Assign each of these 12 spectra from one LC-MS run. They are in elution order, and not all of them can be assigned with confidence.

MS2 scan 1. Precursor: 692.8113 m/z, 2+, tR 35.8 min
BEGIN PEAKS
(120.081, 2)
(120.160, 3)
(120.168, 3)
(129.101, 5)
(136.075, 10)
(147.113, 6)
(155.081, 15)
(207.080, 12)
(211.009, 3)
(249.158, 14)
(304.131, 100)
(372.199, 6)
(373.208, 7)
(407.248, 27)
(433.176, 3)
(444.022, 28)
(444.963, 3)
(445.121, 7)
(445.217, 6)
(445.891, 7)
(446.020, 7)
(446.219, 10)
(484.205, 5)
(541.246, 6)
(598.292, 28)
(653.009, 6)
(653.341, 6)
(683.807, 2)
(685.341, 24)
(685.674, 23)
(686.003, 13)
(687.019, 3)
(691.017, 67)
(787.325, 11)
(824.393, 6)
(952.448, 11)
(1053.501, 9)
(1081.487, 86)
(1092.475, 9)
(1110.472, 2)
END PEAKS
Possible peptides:
#1 SRQPEPEQEPGM (99%)
Peak annotations: 155.081: int. PG, 207.080: y2, 304.131: y3, 372.199: b3, 433.176: y4, 484.205: int. EPEQ, 541.246: b9++, 598.292: b5, 683.807: precursor-H2O++, 787.325: y7, 824.393: b7, 952.448: b8, 1053.501: a9, 1081.487: b9

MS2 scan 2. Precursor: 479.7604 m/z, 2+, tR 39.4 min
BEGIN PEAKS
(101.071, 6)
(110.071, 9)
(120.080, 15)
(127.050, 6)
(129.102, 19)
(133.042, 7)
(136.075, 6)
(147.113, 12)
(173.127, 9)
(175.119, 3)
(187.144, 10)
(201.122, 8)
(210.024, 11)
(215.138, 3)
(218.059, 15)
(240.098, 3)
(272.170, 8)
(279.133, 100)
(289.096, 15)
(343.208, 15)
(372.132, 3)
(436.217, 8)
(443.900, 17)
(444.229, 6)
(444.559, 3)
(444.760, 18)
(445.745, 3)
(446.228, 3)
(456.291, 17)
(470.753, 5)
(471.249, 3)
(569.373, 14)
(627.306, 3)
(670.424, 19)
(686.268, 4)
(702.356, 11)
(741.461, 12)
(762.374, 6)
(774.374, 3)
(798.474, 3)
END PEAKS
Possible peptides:
#1 C[+57.0215]GATLIAPR (99%)
Peak annotations: 133.042: a1, 175.119: y1, 218.059: b2, 272.170: y2, 289.096: b3, 343.208: y3, 372.132: b4-H2O, 456.291: y4, 470.753: precursor-H2O++, 471.249: precursor-NH3++, 569.373: y5, 670.424: y6, 741.461: y7, 798.474: y8

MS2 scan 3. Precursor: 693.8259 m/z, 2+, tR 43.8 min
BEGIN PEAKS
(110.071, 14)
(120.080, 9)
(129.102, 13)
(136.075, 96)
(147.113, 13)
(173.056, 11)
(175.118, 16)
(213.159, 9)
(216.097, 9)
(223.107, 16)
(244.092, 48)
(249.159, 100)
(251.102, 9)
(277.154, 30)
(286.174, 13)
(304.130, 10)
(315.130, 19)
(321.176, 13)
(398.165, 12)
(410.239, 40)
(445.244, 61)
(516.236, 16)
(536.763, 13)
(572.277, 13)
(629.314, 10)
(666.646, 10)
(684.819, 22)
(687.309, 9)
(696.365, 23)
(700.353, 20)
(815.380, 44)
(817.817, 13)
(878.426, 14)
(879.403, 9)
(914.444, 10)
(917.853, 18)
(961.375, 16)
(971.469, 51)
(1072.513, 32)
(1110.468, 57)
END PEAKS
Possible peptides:
#1 DGAATGVDAICTHR (99%)
Peak annotations: 110.071: imm. H, 173.056: b2, 175.118: y1, 216.097: a3, 244.092: b3, 315.130: b4, 398.165: b5-H2O, 516.236: y4, 536.763: y10++, 629.314: y5, 684.819: precursor-H2O++, 700.353: y6, 815.380: y7, 914.444: y8, 971.469: y9, 1072.513: y10

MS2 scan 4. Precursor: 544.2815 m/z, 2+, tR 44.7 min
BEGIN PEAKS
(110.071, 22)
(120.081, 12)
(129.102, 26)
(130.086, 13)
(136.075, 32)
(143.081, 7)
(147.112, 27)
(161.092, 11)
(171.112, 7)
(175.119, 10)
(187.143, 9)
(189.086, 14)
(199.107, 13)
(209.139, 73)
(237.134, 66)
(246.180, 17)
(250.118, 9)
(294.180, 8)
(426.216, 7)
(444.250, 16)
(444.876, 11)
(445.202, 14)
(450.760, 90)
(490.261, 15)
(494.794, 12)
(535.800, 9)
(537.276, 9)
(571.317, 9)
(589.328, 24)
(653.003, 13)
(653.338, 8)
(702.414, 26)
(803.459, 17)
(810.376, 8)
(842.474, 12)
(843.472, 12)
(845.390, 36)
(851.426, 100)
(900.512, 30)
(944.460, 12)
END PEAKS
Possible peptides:
#1 HVPPESFFK (50%)
Peak annotations: 110.071: imm. H, 120.081: imm. F, 129.102: y1-H2O, 130.086: y1-NH3, 147.112: y1, 209.139: a2, 237.134: b2, 294.180: y2, 426.216: y7++, 851.426: y7

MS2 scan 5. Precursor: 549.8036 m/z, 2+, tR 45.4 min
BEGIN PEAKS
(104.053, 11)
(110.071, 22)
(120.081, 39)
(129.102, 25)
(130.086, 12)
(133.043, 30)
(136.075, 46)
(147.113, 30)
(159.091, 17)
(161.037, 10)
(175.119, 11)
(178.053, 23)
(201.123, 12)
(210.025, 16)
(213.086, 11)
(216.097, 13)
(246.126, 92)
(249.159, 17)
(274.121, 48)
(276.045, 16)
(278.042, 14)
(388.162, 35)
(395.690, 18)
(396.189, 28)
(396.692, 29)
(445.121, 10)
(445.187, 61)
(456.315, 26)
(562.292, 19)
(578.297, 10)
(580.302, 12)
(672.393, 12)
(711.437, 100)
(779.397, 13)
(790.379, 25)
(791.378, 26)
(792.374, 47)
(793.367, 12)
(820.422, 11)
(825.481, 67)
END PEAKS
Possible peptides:
#1 C[+57.0215]LNPASPIVK (75%)
Peak annotations: 129.102: y1-H2O, 130.086: y1-NH3, 133.043: a1, 147.113: y1, 246.126: a2, 274.121: b2, 388.162: b3, 456.315: y4, 711.437: y7, 825.481: y8

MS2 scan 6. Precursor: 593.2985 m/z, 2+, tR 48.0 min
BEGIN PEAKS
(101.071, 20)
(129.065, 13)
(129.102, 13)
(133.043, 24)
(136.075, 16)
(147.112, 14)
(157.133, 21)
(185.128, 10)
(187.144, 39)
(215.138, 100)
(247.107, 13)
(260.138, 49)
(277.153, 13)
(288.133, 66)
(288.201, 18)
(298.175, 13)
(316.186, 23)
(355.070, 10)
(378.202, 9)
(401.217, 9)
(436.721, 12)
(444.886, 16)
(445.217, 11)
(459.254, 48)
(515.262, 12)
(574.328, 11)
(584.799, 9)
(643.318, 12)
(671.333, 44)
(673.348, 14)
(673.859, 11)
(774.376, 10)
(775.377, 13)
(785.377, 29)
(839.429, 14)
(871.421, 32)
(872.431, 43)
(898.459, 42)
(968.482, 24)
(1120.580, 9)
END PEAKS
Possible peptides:
#1 TWLNPDPSQK (99%)
Peak annotations: 101.071: imm. Q, 129.102: y1-H2O, 147.112: y1, 260.138: a2, 288.133: b2, 401.217: b3, 459.254: y4, 515.262: b4, 671.333: y6, 785.377: y7, 898.459: y8

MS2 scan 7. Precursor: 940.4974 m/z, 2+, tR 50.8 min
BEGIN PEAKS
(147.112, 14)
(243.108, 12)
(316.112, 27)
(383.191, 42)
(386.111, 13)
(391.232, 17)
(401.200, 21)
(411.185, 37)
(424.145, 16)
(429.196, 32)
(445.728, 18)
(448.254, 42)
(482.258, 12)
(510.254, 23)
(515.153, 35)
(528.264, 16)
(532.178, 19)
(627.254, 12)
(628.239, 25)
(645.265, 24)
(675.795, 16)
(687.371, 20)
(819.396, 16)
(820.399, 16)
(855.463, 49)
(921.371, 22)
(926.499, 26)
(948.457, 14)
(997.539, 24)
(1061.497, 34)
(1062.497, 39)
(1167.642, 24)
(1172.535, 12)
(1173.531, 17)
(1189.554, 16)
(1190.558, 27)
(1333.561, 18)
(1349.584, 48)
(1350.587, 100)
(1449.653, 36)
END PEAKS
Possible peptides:
#1 INQEEVGLAAPAPTARN[+0.9840]K (40%)
Peak annotations: 147.112: y1, 687.371: y6, 855.463: y8, 926.499: y9, 997.539: y10, 1167.642: y12

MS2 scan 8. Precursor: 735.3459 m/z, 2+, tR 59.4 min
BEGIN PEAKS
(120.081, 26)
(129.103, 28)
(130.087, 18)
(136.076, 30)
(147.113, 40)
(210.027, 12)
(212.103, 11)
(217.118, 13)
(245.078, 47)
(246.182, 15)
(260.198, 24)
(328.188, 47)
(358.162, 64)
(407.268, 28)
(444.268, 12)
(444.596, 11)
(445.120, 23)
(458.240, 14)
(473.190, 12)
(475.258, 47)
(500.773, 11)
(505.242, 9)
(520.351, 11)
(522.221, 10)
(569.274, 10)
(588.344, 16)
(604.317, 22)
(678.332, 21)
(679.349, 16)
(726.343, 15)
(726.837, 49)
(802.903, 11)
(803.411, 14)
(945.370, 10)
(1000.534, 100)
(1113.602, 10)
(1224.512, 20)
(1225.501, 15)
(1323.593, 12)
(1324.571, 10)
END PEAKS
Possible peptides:
#1 NPEENEAIASFVK with a sodium ion in place of a proton (+21.982 Da) (unlocalised) (35%)
Peak annotations: 120.081: imm. F, 129.103: y1-H2O, 130.087: y1-NH3, 147.113: y1, 212.103: b2, 246.182: y2, 678.332: y12++, 726.343: precursor-H2O++, 726.837: precursor-NH3++, 1224.512: b11, 1323.593: b12

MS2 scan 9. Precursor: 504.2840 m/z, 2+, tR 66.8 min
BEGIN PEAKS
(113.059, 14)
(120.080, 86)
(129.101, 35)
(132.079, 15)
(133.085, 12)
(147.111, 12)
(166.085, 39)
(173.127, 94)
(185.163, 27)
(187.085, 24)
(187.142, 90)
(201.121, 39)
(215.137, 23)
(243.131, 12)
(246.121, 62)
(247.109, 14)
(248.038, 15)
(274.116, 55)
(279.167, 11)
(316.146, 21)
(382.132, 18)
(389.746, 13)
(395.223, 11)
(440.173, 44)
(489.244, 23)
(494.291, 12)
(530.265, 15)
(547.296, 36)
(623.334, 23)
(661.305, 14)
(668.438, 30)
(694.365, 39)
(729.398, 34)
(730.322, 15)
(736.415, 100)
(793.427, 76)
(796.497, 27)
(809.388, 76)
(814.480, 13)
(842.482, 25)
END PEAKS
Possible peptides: unidentified

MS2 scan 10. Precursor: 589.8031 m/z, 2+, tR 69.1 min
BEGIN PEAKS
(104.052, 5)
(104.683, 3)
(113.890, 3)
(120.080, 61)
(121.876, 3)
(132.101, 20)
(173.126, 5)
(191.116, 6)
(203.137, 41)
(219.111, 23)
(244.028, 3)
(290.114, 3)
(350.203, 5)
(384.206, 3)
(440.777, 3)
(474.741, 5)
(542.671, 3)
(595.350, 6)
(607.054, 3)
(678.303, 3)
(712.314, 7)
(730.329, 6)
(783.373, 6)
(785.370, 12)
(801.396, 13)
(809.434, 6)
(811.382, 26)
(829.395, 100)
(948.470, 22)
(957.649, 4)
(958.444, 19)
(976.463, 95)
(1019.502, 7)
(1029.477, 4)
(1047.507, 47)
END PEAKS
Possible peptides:
#1 ELDRDTVFAL (80%)
Peak annotations: 120.080: imm. F, 132.101: y1, 191.116: int. FA-CO, 203.137: y2, 219.111: int. FA, 350.203: y3, 712.314: b6-H2O, 730.329: b6, 811.382: b7-H2O, 829.395: b7, 948.470: a8, 976.463: b8, 1019.502: a9, 1047.507: b9

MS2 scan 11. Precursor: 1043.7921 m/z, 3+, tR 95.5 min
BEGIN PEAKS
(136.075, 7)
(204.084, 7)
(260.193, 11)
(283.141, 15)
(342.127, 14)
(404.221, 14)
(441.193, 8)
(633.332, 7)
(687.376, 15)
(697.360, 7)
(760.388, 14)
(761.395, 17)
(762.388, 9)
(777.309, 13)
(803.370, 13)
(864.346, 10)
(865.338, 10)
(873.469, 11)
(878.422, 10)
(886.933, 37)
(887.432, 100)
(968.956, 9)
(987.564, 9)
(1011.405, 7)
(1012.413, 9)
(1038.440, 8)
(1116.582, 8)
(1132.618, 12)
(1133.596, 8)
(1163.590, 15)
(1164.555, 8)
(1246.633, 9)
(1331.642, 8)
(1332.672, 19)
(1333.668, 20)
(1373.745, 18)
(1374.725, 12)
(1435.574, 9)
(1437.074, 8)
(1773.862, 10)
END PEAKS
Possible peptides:
#1 YRGDQDATMSILDISMMTGFAPDTDDLK + a sodium ion in place of a proton (+21.982 Da) (site open) (25%)
Peak annotations: 136.075: imm. Y, 260.193: y2, 803.370: y7, 1038.440: b9, 1435.574: b26++

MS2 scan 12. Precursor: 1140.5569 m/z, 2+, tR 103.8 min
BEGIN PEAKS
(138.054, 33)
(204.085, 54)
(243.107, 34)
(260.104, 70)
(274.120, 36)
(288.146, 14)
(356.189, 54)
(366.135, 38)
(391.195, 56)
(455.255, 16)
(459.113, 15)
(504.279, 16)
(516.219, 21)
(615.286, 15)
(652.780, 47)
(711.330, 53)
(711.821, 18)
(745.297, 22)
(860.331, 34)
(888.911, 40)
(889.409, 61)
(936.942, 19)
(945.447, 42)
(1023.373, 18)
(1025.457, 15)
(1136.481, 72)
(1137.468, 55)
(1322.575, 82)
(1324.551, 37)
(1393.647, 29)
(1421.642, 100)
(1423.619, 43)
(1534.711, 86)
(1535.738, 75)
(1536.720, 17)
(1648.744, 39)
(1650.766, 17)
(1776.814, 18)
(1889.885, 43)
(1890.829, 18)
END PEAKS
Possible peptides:
#1 RMPC[+57.0215]AEDYLSVVLNQLC[+57.0215]VL (90%)
Peak annotations: 243.107: int. NQ, 260.104: int. C[+57.0215]V, 274.120: int. LC[+57.0215], 288.146: b2, 356.189: int. LNQ, 391.195: y3, 455.255: int. VLNQ, 504.279: y4, 516.219: int. NQLC[+57.0215], 652.780: b11-H2O++, 711.330: b12++, 745.297: b6, 860.331: b7, 888.911: b15++, 889.409: b15++ 13C, 936.942: b16-NH3++, 945.447: b16++, 1023.373: b8, 1025.457: b17++, 1136.481: b9, 1322.575: b11, 1393.647: a12, 1421.642: b12, 1534.711: b13, 1648.744: b14, 1776.814: b15, 1889.885: b16

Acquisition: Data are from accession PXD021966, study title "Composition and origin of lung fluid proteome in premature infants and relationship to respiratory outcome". The biological material was derived from Homo sapiens. Global proteomics of tracheal aspirate and plasma from intubated extremely premature infants with lung injury, to find the composition and origin of lung fluid proteins and candidate biomarkers of later respiratory outcome. This deposit contains tracheal aspirate and plasma runs from different infants. Recorded for this sample: material: tracheal aspirate; clinical group: intubated premature infant with lung injury. The digestion used trypsin. MS2 spectra: HCD, acquired on Q Exactive.